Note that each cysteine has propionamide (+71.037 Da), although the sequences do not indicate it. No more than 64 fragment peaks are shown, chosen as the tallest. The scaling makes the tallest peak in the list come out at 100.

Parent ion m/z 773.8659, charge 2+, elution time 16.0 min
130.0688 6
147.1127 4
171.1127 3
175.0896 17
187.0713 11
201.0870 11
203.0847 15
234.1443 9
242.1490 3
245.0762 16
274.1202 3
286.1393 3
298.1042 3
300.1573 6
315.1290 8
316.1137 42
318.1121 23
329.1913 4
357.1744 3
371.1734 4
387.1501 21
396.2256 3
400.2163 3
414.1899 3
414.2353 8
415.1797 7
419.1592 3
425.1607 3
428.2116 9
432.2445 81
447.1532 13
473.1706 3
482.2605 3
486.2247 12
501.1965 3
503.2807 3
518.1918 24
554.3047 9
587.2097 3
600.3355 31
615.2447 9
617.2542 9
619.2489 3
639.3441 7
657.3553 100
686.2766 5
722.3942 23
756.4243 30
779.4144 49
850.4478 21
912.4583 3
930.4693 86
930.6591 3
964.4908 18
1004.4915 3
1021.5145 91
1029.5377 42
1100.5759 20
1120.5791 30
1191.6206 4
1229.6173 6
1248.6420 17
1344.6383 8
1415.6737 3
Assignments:
* 657.3553 = y7
* 930.4693 = y9
* 432.2445 = y4
* 316.1137 = internal ADE
* 1029.5377 = y10
* 600.3355 = y6
* 756.4243 = y8
* 518.1918 = b5
* 318.1121 = b3
* 387.1501 = internal ADEA
* 1100.5759 = y11
* 175.0896 = a2
* 245.0762 = internal DE
* 203.0847 = b2
* 447.1532 = b4
* 201.0870 = internal EA
* 234.1443 = y2
* 617.2542 = b6
* 1344.6383 = y13
* 414.2353 = y4-H2O
* 639.3441 = y7-H2O
* 415.1797 = internal DEAV
* 1229.6173 = y12
* 147.1127 = y1
* 286.1393 = internal PTS
* 912.4583 = y9-H2O
* 419.1592 = a4
* 171.1127 = internal AV
* 503.2807 = y5
* 1415.6737 = y14
* 298.1042 = internal ADE-H2O
* 274.1202 = internal VC
Candidates:
1. MADEAVCVGPAPTSK - 0.99
Modifications: only the fixed ones
Chemical formula: C64H107N17O23S2
Monoisotopic mass: 1545.7167 Da
Precursor error: +0.3 ppm
Share of listed intensity explained: 64%
Backbone bonds with an ion: 13 of 14
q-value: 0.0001
From protein: Propionyl-CoA carboxylase alpha chain, mitochondrial (PCCA, P05165)
Taxon: Homo sapiens
Observed mass: 1545.717 Da
Probable co-eluting peptide: GEIGAVGNAGPAGPAGPR [z=2] - b2 187.0713, b3 300.1573, y3 329.1913, b4 357.1744, b5 428.2116, y6 554.3047, y8 722.3942, y9 779.4144, y10 850.4478, y11 964.4908, y12 1021.5145, y13 1120.5791, y14 1191.6206, y15 1248.6420

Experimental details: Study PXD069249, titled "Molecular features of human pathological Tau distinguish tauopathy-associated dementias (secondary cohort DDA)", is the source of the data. Origin (species): Homo sapiens. Sample details: material: brain tissue, Brodmann area 39; extract: sarkosyl-insoluble fraction; clinical group: progressive supranuclear palsy. The proteins had been digested by trypsin. The measurements used Q Exactive HF as the mass spectrometer and HCD for fragmentation.